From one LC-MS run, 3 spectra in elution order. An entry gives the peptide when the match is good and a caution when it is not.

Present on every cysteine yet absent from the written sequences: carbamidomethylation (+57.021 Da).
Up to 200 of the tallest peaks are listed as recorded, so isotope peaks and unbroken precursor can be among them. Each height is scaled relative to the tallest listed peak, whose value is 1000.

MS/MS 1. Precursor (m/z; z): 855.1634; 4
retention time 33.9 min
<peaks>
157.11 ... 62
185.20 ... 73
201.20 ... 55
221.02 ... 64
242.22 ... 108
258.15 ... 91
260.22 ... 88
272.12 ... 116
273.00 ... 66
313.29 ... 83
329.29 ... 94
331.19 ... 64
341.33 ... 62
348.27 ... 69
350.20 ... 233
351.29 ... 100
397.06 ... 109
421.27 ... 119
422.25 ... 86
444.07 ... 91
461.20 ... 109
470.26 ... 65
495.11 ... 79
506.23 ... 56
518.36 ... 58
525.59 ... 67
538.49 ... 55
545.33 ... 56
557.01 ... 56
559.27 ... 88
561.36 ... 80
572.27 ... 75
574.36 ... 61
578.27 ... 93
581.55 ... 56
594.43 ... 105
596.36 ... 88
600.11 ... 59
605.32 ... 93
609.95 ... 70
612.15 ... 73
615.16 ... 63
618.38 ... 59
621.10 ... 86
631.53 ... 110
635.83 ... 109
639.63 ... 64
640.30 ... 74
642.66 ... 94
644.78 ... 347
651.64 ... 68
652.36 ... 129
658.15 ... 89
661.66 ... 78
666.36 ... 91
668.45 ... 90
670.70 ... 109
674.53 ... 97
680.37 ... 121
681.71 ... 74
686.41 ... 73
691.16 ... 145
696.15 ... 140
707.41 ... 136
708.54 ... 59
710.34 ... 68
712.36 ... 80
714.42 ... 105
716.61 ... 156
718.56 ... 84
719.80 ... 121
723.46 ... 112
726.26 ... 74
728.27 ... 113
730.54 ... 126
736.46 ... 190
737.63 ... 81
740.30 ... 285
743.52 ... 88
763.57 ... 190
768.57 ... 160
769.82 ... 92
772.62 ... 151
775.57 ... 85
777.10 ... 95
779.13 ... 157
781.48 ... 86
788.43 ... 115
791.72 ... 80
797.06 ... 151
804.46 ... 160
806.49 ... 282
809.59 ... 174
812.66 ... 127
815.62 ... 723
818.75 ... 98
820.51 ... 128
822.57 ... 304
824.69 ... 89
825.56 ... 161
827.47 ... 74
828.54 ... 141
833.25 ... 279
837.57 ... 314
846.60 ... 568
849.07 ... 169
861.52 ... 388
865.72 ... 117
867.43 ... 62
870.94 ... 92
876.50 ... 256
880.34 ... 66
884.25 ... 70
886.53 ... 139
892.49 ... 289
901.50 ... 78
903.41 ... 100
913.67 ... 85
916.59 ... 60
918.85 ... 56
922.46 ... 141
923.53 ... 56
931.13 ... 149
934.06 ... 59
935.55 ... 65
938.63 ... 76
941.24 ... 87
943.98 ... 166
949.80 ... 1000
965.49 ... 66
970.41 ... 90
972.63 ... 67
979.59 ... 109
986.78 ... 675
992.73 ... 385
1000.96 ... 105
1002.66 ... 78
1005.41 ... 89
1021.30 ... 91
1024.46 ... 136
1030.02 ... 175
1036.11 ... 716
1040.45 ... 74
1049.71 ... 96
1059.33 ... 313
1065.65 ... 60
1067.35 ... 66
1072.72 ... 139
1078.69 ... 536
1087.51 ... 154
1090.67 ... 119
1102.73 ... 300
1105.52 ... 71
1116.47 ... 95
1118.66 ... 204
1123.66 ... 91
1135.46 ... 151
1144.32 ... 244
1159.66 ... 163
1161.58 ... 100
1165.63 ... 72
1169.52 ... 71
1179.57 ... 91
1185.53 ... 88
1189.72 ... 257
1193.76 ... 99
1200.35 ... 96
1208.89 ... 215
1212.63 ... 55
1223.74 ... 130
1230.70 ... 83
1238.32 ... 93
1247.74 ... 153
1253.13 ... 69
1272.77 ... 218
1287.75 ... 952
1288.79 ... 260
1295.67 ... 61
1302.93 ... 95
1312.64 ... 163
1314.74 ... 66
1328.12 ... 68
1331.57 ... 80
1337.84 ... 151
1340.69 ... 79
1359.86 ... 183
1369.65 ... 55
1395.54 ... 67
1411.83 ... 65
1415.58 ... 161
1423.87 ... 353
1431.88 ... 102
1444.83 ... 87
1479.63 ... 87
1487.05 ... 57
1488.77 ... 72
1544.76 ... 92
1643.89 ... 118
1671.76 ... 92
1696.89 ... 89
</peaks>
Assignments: nothing assigned
Proposed peptides: no confident match

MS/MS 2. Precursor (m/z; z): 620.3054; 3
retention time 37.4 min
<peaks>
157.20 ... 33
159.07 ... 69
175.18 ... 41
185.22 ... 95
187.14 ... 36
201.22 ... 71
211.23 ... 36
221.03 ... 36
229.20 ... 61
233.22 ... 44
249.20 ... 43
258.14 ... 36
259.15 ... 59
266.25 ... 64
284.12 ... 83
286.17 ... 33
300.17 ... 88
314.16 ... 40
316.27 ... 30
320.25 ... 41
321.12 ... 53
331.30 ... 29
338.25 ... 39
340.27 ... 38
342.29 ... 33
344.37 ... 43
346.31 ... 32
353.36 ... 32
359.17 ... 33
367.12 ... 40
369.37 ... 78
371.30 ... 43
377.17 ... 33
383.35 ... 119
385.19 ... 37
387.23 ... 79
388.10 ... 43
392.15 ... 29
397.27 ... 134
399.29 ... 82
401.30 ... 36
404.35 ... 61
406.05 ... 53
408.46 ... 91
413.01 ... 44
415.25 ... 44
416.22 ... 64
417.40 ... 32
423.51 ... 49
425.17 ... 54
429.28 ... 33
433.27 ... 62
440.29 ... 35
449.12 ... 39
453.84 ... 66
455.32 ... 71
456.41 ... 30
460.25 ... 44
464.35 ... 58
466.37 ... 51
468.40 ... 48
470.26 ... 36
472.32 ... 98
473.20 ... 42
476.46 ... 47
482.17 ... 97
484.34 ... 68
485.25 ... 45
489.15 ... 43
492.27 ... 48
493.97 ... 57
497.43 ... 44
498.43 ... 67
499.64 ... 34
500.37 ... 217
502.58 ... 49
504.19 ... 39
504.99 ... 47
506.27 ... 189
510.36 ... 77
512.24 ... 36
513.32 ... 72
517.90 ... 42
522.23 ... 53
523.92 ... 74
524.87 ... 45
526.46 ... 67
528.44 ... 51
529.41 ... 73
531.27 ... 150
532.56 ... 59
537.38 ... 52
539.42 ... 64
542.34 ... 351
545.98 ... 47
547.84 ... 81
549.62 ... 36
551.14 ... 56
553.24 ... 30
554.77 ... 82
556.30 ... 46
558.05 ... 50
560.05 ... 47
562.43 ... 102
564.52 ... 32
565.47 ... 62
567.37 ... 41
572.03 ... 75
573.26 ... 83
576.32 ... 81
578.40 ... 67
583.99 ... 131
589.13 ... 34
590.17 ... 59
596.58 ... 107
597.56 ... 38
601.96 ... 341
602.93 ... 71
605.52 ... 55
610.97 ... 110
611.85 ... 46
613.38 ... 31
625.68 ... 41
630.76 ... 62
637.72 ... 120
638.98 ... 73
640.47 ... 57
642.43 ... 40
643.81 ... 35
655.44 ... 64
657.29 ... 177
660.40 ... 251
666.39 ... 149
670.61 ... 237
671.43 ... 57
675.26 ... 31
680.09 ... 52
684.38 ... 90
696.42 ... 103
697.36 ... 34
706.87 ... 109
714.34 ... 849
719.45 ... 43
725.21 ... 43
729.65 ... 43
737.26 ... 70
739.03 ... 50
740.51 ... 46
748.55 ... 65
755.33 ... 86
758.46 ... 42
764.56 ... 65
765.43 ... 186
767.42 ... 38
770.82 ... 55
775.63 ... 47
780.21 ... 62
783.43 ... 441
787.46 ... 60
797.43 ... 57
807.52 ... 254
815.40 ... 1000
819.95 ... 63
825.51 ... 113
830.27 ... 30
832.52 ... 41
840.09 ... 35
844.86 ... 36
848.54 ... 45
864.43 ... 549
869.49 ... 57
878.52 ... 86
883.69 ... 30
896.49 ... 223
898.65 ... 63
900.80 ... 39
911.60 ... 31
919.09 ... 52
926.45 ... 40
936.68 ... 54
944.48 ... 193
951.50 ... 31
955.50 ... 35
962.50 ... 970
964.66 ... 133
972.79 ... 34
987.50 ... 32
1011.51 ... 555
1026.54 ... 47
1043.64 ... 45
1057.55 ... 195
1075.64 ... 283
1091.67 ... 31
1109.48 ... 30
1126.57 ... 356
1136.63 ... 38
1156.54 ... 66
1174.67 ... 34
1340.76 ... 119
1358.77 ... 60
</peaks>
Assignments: y1 +R (175.18), y2 +Y (338.25), y4 +GF (542.34), y5 +D (657.29), y6 +G (714.34), y7 +T (815.40), y7(2+) (408.46), y8 +F (962.50), y9 +L (1075.64), y10 +V (1174.67), y12 +PS (1358.77), b2 +IA (185.22), b3 +D (300.17), b4 +A (371.30), b5 +E (500.37), b7 +PS (684.38), b8 +V (783.43), b9 +L (896.49), b10 +F (1043.64), b11(2+) +T (573.26), y6-H2O (696.42), y8-H2O (944.48), y9-H2O (1057.55), b7-H2O (666.39), b8-H2O (765.43), b8-H2O(2+) (383.35), b9-H2O (878.52), b11-H2O (1126.57), a5 (472.32), b5-H2O or y8(2+) (482.17)
Proposed peptides: {"IADAEPSVLFTGDGFYR selected as M+1": "99%"}
Mods: none
Chemical formula: C85H124N20O27
Calculated mass: 1856.8945 Da
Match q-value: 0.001
Stretches of unproven order: I1-A2, P6-S7, G14-F15

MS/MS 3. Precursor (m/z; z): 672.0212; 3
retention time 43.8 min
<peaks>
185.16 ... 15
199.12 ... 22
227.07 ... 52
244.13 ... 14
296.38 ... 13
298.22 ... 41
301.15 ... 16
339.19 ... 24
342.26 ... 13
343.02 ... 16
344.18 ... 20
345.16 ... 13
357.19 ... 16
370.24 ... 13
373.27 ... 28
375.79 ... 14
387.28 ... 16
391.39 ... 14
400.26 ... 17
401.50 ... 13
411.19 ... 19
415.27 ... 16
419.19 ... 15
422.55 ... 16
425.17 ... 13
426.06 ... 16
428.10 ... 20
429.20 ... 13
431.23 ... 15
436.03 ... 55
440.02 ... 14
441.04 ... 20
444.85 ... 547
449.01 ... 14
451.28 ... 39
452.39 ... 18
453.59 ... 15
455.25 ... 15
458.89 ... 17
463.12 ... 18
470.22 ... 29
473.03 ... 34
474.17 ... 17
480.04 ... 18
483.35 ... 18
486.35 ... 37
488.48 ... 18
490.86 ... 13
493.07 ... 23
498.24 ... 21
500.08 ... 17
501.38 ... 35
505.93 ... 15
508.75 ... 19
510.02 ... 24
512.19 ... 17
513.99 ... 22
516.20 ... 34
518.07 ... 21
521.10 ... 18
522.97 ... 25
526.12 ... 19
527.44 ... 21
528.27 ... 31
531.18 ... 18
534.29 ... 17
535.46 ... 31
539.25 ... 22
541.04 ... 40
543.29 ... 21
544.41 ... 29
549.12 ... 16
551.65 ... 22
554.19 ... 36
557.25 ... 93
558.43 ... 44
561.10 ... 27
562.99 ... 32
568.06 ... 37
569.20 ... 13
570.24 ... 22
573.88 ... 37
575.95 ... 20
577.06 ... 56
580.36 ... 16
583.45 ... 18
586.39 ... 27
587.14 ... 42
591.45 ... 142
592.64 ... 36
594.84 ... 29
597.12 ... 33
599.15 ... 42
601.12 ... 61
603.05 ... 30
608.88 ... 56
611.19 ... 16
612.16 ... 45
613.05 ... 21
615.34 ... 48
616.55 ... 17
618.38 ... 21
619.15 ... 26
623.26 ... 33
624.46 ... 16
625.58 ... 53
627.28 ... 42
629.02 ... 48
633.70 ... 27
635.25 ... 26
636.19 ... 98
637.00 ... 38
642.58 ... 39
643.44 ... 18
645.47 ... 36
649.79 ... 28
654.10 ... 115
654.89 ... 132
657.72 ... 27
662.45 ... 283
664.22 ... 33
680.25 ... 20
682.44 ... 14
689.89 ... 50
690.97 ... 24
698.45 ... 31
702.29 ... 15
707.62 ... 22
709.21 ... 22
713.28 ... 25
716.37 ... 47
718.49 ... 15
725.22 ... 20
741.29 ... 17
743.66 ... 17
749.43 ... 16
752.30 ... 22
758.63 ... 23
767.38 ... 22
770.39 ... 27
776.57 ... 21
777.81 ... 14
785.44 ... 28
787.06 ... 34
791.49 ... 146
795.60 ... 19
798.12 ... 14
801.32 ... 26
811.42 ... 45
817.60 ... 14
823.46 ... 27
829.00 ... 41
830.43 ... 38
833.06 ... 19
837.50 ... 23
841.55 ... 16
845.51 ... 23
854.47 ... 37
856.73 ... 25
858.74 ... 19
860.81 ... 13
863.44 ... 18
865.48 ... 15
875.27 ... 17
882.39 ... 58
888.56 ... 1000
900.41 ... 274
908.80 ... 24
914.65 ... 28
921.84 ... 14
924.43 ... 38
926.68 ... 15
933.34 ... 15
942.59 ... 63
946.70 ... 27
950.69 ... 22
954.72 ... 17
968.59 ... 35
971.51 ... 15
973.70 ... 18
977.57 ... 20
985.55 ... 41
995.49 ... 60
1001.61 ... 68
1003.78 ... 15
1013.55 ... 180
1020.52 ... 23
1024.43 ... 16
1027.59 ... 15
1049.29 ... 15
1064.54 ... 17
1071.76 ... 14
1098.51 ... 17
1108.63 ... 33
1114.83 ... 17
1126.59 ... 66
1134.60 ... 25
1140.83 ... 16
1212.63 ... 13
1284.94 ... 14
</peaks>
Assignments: y3 +VVR (373.27), y5 +FA (591.45), y6 +A (662.45), y7 +E (791.49), y8 +P (888.56), y8(2+) (444.85), y9 +L (1001.61), y9(2+) (501.38), b6 (557.25), b8 +LD (785.44), b9 +D (900.41), b10 +L (1013.55), b11 +L (1126.59), b4-H2O (339.19), b6-H2O (539.25), b8-H2O (767.38), b6 M+1 (558.43), y5 M+1 (592.64)
Proposed peptides: {"LAN[+0.9840]GAELDDLLPEAFAVVR": "90%"}
Mods: deamidation on N3
Chemical formula: C90H144N22O30
Calculated mass: 2013.0419 Da
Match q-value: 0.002
Stretches of unproven order: L1-E6, L7-D8, F15-A16, V17-R19

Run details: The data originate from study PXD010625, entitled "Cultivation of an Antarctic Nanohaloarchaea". Sample details: run type: fraction series; organism: Candidatus Nanohaloarchaeum antarcticus with Halorubrum lacusprofundi (enrichment co-culture); material: cells (whole cell protein extract); extract: SDS-PAGE gel slice, in-gel trypsin digest; fraction: gel slice 95-175 kDa. Peptides were produced with trypsin as the protease. Acquisition was done on Orbitrap Fusion Lumos. Fragment tolerance: 0.5 m/z.